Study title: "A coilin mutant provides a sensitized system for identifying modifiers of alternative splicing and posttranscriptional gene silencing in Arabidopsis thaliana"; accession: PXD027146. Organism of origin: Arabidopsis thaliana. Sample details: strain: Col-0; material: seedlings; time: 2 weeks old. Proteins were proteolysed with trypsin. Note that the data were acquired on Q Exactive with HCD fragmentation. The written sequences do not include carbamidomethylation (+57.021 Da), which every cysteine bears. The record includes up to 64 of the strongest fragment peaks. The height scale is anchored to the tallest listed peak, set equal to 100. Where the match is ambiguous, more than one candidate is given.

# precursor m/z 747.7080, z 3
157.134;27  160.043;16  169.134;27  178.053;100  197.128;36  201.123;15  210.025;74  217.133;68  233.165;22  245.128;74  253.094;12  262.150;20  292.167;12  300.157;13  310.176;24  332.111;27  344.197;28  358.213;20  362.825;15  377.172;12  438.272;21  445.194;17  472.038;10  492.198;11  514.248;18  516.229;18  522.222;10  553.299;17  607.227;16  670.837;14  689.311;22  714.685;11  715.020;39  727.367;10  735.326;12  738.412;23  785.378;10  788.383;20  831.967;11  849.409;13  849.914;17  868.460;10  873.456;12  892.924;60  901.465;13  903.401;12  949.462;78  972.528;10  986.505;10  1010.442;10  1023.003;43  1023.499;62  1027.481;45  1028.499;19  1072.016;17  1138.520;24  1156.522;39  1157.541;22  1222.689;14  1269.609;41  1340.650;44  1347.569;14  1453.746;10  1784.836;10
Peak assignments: 310.176 y2+ +YK | 438.272 y3+ +K | 553.299 y4+ +D | 738.412 y6+ +GK | 1027.481 y8+ +CE | 514.248 y8++ | 1156.522 y9+ +E | 1269.609 y10+ +L | 1340.650 y11+ +A | 670.837 y11++ | 1453.746 y12+ +I | 727.367 y12++ | 849.409 y14++ +ED | 1784.836 y15+ +S | 892.924 y15++ | 949.462 y16++ +I | 1023.003 y17++ +F | 714.685 y18+++ +P | 197.128 b2+ +VP | 344.197 b3+ +F | 788.383 b7+ | 901.465 b8+ +I | 292.167 y2-H2O+ | 1138.520 y9-H2O+ | 169.134 a2+ | 201.123 int IS | 217.133 int PF-CO | 245.128 int PF | 300.157 int DIA | 332.111 int SED | 358.213 int PFI | 445.194 int ISED | 689.311 int PFISED | 849.914 y14++ M+1 | 1023.499 y17++ M+1
Candidate: VPFISEDIALECEGKDKYK 99%
Modified residues: only the fixed ones
Elemental formula: C100H157N23O33S
Error: -0.6 ppm
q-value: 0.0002
Protein: Photosystem I reaction center subunit N, chloroplastic (PSAN, P49107)
Residues: 144-162
Residues the ladder does not order: E6-D7, C12-E13, G14-K15, Y18-K19